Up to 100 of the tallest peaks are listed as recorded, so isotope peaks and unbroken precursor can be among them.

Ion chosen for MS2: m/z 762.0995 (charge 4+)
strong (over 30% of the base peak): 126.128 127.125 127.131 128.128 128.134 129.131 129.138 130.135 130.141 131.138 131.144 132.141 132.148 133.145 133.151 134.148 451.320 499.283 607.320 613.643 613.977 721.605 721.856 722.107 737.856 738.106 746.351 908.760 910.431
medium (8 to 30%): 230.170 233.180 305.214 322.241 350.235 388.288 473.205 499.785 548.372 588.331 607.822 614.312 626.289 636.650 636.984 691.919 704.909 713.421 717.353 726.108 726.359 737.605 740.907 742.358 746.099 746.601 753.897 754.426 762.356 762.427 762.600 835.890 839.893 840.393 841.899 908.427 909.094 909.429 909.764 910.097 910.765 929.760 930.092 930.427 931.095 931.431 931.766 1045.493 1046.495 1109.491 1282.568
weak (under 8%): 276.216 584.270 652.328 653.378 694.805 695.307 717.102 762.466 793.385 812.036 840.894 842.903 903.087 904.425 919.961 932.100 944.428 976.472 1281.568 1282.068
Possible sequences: {"[TMTpro]-M[Oxidation]AELC[Carbamidomethyl]DS[Phospho]PREQDSESRTSDK[TMTpro]": "99%"}
PTMs: a TMTpro tag on the N-terminus, oxidation on M1, carbamidomethylation on C5, phosphorylation on S7 and a TMTpro tag on K20
Chemical formula: C106[13C]14H200N31[15N]4O50PS2
Monoisotopic mass: 3044.3713 Da
Precursor mass error: -0.8 ppm
Bonds covered: 8 of 19
Taxon: Mus musculus
Neutral mass: 3044.369 Da
Residues the ladder does not order: M1-E3, L4-S7, P8-R9, E10-D12, S13-E14, S15-R16, S18-D19
Fragment matches: 613.977 y(13)+++ isotope; 132.141 tag reporter; 134.148 tag reporter; 131.138 tag reporter; 131.144 tag reporter; 133.145 tag reporter; 613.643 y(13)+++; 132.148 tag reporter; 129.138 tag reporter; 133.151 tag reporter; 127.131 tag reporter; 128.134 tag reporter; 130.141 tag reporter; 129.131 tag reporter; 737.856 prec-H3PO4++++ isotope; 126.128 tag reporter; 738.106 prec-H3PO4++++ 2nd isotope; 130.135 tag reporter; 128.128 tag reporter; 127.125 tag reporter; 499.283 y(6)++; 607.320 y(8)++; 451.320 y(1); 746.351 b(10)-H3PO4++; 305.214 whole tag; 737.605 prec-H3PO4++++; 614.312 y(13)+++ 2nd isotope; 607.822 y(8)++ isotope; 746.099 prec-CH4SO++++; 499.785 y(6)++ isotope; 1109.491 b(7)-H3PO4; 588.331 b(3)-CH4SO; 754.426 y(4); 626.289 int PREQD; 976.472 b(6)-CH4SO; 652.328 b(3); 653.378 y(3); 919.961 y(13)++; 793.385 y(11)++

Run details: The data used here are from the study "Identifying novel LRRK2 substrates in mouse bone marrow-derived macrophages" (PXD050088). Source organism: Mus musculus. Conditions of this sample: material: bone marrow-derived macrophages. Protein cleavage by trypsin. Instrument: Orbitrap Eclipse; fragmentation: HCD.